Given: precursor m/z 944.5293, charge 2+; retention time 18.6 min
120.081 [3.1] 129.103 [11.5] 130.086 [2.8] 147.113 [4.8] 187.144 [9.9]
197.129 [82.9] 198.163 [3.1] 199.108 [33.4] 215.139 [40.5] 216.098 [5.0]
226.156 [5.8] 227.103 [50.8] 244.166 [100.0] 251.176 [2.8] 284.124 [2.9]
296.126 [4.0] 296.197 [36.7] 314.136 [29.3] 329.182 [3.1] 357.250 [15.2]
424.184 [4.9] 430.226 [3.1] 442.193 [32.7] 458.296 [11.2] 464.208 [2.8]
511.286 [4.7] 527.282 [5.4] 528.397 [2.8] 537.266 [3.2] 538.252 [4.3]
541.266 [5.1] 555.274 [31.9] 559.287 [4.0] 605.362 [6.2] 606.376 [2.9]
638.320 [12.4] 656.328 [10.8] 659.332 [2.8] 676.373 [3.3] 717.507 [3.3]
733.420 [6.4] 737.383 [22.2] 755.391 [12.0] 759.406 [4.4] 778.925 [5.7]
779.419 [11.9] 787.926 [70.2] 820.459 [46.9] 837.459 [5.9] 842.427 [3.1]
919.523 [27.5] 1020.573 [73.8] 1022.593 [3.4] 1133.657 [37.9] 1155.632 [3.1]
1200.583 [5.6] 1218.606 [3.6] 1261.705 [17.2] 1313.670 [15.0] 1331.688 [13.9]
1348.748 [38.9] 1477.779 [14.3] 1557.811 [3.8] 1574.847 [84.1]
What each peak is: 147.113 (y1 +K) | 244.166 (y2 +P) | 357.250 (y3 +L) | 458.296 (y4 +T) | 605.362 (y5 +F) | 733.420 (y6 +Q) | 820.459 (y7 +S) | 919.523 (y8 +V) | 1020.573 (y9 +T) | 1133.657 (y10 +L) | 1261.705 (y11 +Q) | 1348.748 (y12 +S) | 1477.779 (y13 +E) | 1574.847 (y14 +P) | 787.926 (y14 2+) | 837.459 (y15 2+ +V) | 215.139 (b2 +IT) | 755.391 (b7) | 1155.632 (b11) | 129.103 (y1-H2O) | 130.086 (y1-NH3) | 226.156 (y2-H2O) | 1557.811 (y14-NH3) | 778.925 (y14-H2O 2+) | 779.419 (y14-NH3 2+) | 197.129 (b2-H2O) | 296.197 (b3-H2O) | 737.383 (b7-H2O) | 187.144 (a2) | 199.108 (internal PE-CO) | 216.098 (internal SQ) | 227.103 (internal PE) | 296.126 (internal PES-H2O) | 314.136 (internal PES) | 329.182 (internal SQL) | 442.193 (internal PESQ) | 555.274 (internal PESQL) | 656.328 (internal PESQLT) | 120.081 (imm(F))
Peptide: ITVPESQLTVSQFTLPK (prob. 99%)
Modifications: none
Precursor mass error: +4.6 ppm
Cleavages seen: 15 of 16
Protein match: Apolipoprotein B-100 (APOB, P04114)
Location: 3813-3829
Species: Homo sapiens
Measured neutral mass: 1887.044 Da
Order not fixed by the main ion series: I1-T2

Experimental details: The sample analysed here came from Homo sapiens. Recorded for this sample: material: serum. The experiment used HCD for fragmentation.